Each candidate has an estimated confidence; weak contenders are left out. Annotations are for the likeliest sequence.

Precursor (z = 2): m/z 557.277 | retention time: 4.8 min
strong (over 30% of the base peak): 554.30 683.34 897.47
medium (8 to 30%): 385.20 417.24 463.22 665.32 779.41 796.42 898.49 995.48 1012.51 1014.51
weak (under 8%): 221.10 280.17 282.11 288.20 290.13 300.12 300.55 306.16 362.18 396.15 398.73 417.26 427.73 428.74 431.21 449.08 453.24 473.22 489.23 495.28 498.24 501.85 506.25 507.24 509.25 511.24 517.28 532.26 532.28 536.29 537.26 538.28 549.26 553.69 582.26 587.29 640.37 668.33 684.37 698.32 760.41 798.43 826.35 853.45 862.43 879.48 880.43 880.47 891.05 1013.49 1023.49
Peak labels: y2 = 288.20, y3 = 417.24, y4 = 554.30, y5 = 683.34, y6 = 796.42, y7 = 897.47, y8 = 1012.51, b4 = 431.21, b7 = 826.35, y4-H2O = 536.29, y5-H2O = 665.32, y6-NH3 = 779.41, y7-H2O = 879.48, y7-NH3 = 880.43, y8-NH3 = 995.48, y8-NH3 2+ = 498.24, b3-H2O = 300.12, a3 = 290.13, int EHE = 396.15, y7-H2O isotope = 880.47
Proposed peptide: TDTLEHELR
Reliability: 99%
Monoisotopic mass: 1112.5462 Da
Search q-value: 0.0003
Species: Mus musculus
Neutral mass: 1112.539 Da
Order not fixed by the main ion series: L8-R9

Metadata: Origin (species): Mus musculus. Digestion was done with trypsin. Instrument used: timsTOF Pro.